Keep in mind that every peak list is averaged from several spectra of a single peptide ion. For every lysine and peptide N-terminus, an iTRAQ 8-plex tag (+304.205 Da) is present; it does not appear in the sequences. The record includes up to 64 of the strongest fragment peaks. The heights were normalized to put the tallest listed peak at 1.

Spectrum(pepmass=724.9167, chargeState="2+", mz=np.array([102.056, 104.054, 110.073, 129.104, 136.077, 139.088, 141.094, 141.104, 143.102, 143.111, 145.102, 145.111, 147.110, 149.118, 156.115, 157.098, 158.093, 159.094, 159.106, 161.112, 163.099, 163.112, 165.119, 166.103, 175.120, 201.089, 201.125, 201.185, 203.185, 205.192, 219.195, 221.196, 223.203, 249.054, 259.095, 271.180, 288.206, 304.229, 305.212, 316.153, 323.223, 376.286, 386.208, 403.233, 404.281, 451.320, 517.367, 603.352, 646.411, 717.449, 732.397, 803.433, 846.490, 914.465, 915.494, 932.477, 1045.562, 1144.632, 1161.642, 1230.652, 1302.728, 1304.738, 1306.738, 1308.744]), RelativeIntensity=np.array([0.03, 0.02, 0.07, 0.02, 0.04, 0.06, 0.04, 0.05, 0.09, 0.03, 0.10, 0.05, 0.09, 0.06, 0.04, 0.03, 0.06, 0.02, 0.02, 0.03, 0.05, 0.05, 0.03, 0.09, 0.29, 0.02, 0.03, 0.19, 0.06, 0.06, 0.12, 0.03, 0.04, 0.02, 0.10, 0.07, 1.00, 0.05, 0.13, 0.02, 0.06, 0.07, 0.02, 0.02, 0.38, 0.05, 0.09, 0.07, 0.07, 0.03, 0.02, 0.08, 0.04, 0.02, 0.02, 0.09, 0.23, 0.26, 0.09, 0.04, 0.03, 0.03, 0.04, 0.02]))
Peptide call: VIEAESLDLR
Probability correct: 0.99
Mods: only the fixed ones | Elemental formula: C56[13C]7H109N16[15N]O21 | Calculated monoisotopic mass: 1447.8189 Da | Residues the ladder does not order: S6-L7
Peak labels:
imm E: 102.056
y1-NH3: 158.093
y1: 175.120
internal-EA: 201.089
internal-SL: 201.125
y2-NH3: 271.180
y2: 288.206
tag ion: 305.212
internal-SLD: 316.153
a1: 376.286
y3-NH3: 386.208
y3: 403.233
b1: 404.281
b2: 517.367
y5: 603.352
b3: 646.411
b4: 717.449
y6: 732.397
y7: 803.433
b5: 846.490
y8-H2O: 914.465
y8: 932.477
y9: 1045.562
b8: 1161.642

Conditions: Source organism: Escherichia coli. These are HCD spectra.